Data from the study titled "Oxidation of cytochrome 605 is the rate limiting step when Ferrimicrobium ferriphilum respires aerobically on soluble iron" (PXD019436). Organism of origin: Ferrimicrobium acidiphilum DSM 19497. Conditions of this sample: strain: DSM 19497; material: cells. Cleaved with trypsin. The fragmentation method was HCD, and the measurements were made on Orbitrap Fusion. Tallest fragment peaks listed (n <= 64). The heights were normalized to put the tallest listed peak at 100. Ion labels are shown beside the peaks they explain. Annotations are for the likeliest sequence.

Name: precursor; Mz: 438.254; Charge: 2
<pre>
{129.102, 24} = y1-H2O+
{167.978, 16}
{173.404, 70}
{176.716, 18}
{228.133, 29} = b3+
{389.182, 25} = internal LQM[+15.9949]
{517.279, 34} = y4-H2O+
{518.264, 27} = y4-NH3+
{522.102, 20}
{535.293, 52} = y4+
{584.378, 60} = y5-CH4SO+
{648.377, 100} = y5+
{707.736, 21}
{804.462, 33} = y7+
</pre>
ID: AGVLQM[+15.9949]LK
Assignment confidence: 90%
Mods: oxidation on M6 | Chemical formula: C38H70N10O11S | Monoisotopic mass: 874.4946 Da | Backbone bonds with an ion: 3 of 7 | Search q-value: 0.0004 | Protein match: 3-oxoacyl-[acyl-carrier-protein] reductase FabG (fabG4, A0A0D8FQT8) | Protein positions: 158-165 | Organism: Ferrimicrobium acidiphilum | Observed mass: 874.493 Da | Order not fixed by the main ion series: G2-V3, Q5-K8